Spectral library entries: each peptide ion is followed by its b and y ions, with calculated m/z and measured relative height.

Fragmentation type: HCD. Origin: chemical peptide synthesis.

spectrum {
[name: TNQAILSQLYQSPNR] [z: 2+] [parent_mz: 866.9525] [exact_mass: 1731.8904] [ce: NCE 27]
Peak MZ abundance ion
1 1205.6273 1000 y10
2 1092.5432 880 y9
3 415.1936 580 b4
4 473.2467 520 y4
5 764.3686 480 y6
6 1318.7114 390 y11
7 528.2776 330 b5
8 877.4526 290 y7
9 1005.5112 280 y8
10 386.2146 250 y3
11 344.1565 240 b3
12 601.3052 240 y5
13 1389.7485 230 y12
14 641.3617 150 b6
15 969.5364 100 b9
16 216.0979 90 b2
17 728.3937 50 b7
18 856.4523 50 b8
19 1132.5997 50 b10
20 759.4072 40 y13²⁺
21 1260.6583 40 b11
22 175.1190 30 y1
23 1347.6903 30 b12
24 1517.8070 30 y13
25 289.1619 10 y2
}

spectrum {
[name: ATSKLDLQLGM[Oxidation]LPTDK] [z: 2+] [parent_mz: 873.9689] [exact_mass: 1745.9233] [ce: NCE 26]
Peak MZ abundance ion
1 460.2402 1000 y4
2 777.3811 600 y7
3 890.4652 460 y8
4 1246.6348 460 y11
5 501.3031 400 b5
6 616.3301 360 b6
7 1018.5237 340 y9
8 1287.6978 330 b12
9 787.9266 320 y14²⁺
10 1359.7189 310 y12
11 970.5568 300 b9
12 1131.6078 300 y10
13 729.4141 290 b7
14 857.4727 270 b8
15 573.3243 200 y5
16 744.4105 190 y13²⁺
17 147.1128 150 y1
18 388.2191 140 b4
19 1174.6136 110 b11
20 262.1397 90 y2
21 720.3597 90 y6
22 838.4504 80 y15²⁺
23 800.9162 70 b15²⁺
24 1027.5782 70 b10
25 363.1874 60 y3
26 1600.8251 40 b15
27 173.0921 20 b2
28 1485.7981 20 b14
}

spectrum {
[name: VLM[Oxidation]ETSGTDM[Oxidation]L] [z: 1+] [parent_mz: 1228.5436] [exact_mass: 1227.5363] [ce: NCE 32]
Peak MZ abundance ion
1 279.1373 1000 y2
2 360.1952 1000 b3
3 489.2378 620 b4
4 639.2654 560 y6
5 394.1642 510 y3
6 213.1598 420 b2
7 740.3131 400 y7
8 590.2854 340 b5
9 552.2334 310 y5
10 734.3389 200 b7
11 495.2119 180 y4
12 950.4135 150 b9
13 677.3174 140 b6
14 835.3866 100 b8
}

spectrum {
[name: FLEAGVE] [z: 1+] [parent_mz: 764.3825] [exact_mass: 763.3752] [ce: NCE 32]
Peak MZ abundance ion
1 261.1598 1000 b2
2 390.2024 600 b3
3 518.2609 220 b5
4 148.0604 210 y1
5 247.1288 190 y2
6 375.1874 150 y4
7 461.2395 120 b4
8 504.2300 90 y5
9 617.3141 90 y6
10 304.1503 70 y3
}

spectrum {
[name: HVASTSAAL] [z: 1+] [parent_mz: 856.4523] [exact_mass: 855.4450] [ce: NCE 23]
Peak MZ abundance ion
1 725.3577 1000 b8
2 654.3206 570 b7
3 583.2834 190 b6
4 620.3250 180 y7
5 308.1717 170 b3
6 237.1346 150 b2
7 496.2514 150 b5
8 395.2037 90 b4
9 719.3934 50 y8
10 549.2878 10 y6
}

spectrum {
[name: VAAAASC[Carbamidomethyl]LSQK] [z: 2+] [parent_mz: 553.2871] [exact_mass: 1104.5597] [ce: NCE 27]
Peak MZ abundance ion
1 935.4615 1000 y9
2 793.3873 840 y7
3 171.1128 780 b2
4 864.4244 780 y8
5 722.3502 640 y6
6 242.1499 550 b3
7 1006.4986 250 y10
8 313.1870 220 b4
9 362.2034 170 y3
10 468.2344 160 y9²⁺
11 635.3181 140 y5
12 147.1128 130 y1
13 384.2242 90 b5
14 397.1973 90 y7²⁺
15 432.7158 60 y8²⁺
16 503.7529 50 y10²⁺
17 275.1714 40 y2
18 959.4615 30 b10
19 631.2868 20 b7
20 744.3709 20 b8
21 361.6787 10 y6²⁺
22 831.4029 10 b9
}

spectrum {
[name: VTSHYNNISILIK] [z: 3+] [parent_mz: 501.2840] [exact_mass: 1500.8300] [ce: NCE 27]
Peak MZ abundance ion
1 573.3970 1000 y5
2 816.3635 530 b7
3 701.8881 480 y12²⁺
4 651.3643 270 y11²⁺
5 201.1234 160 b2
6 260.1969 160 y2
7 607.8482 150 y10²⁺
8 373.2809 140 y3
9 408.6854 120 b7²⁺
10 486.3650 120 y4
11 147.1128 110 y1
12 686.4811 80 y6
13 1077.6302 80 y9
14 914.5670 50 y8
15 425.2143 30 b4
16 465.2274 30 b8²⁺
17 588.2776 30 b5
18 800.5240 30 y7
19 929.4476 30 b8
20 351.6639 20 b6²⁺
21 508.7434 20 b9²⁺
}

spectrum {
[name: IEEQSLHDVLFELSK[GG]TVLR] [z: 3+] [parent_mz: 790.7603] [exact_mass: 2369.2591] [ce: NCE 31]
Peak MZ abundance ion
1 817.4890 1000 y6
2 930.5731 590 y7
3 1164.5895 500 b10
4 1051.5055 450 b9
5 1059.6157 430 y8
6 488.3191 420 y4
7 243.1339 360 b2
8 730.4570 350 y5
9 1064.5735 330 y17²⁺
10 465.7902 260 y7²⁺
11 175.1190 230 y1
12 1129.0947 230 y18²⁺
13 1206.6841 230 y9
14 526.2563 220 b9²⁺
15 720.8539 200 b12²⁺
16 1440.7006 200 b12
17 288.2030 170 y2
18 603.8457 170 y9²⁺
19 835.9648 150 y13²⁺
20 387.2714 140 y3
21 409.2481 140 y6²⁺
22 1311.6580 140 b11
23 476.7222 130 b8²⁺
24 936.0229 130 y15²⁺
25 952.4371 120 b8
26 656.3326 110 b11²⁺
27 582.7984 100 b10²⁺
28 1319.7682 90 y10
29 365.7321 80 y5²⁺
30 530.3115 80 y8²⁺
31 1000.0522 70 y16²⁺
32 837.4101 60 b7
33 372.1765 50 b3
34 660.3877 50 y10²⁺
35 892.5069 50 y14²⁺
36 1553.7845 40 b13
}

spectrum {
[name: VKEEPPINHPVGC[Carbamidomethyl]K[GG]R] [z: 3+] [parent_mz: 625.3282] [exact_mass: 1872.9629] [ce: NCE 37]
Peak MZ abundance ion
1 830.4301 1000 y6
2 694.8644 880 y11²⁺
3 646.3380 230 y10²⁺
4 634.3090 180 y4
5 967.4891 170 y7
6 1081.5320 120 y8
7 228.1707 110 b2
8 733.3774 110 y5
9 1291.6688 110 y10
10 357.2133 90 b3
11 415.7187 80 y6²⁺
12 175.1190 70 y1
13 484.2482 70 y7²⁺
14 1194.6161 70 y9
15 541.2697 40 y8²⁺
16 823.9070 40 y13²⁺
17 577.2875 30 y3
}

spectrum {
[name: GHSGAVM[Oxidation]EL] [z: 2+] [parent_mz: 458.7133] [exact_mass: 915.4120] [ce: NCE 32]
Peak MZ abundance ion
1 509.2467 1000 b6
2 410.1783 330 b5
3 195.0876 280 b2
4 132.1019 260 y1
5 656.2820 240 b7
6 785.3246 140 b8
7 282.1197 80 b3
8 328.6447 80 b7²⁺
9 261.1445 40 y2
10 339.1411 40 b4
11 408.1799 40 y3
12 255.1270 30 b6²⁺
13 393.1660 10 b8²⁺
}

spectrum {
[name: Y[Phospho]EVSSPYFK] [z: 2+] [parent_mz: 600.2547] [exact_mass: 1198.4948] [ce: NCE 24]
Peak MZ abundance ion
1 728.3614 1000 y6
2 373.0795 930 b2
3 827.4298 720 y7
4 554.2973 320 y4
5 641.3293 290 y5
6 472.1479 210 b3
7 147.1128 70 y1
8 294.1812 70 y2
9 559.1800 60 b4
10 956.4724 50 y8
11 457.2445 20 y3
12 646.2120 20 b5
13 414.2185 10 y7²⁺
14 1053.3965 10 b8
}

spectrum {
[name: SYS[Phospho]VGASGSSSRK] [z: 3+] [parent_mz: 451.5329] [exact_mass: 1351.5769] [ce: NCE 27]
Peak MZ abundance ion
1 418.7147 1000 y9²⁺
2 551.7480 480 y11²⁺
3 251.1026 350 b2
4 468.2489 330 y10²⁺
5 708.3635 330 y7
6 621.3315 320 y6
7 354.6854 260 y7²⁺
8 390.2039 250 y8²⁺
9 564.3100 220 y5
10 477.2780 200 y4
11 836.4221 200 y9
12 311.1694 110 y6²⁺
13 779.4006 110 y8
14 282.6586 90 y5²⁺
15 418.1010 60 b3
16 147.1128 50 y1
17 239.1426 40 y4²⁺
18 390.2459 30 y3
19 574.1909 20 b5
}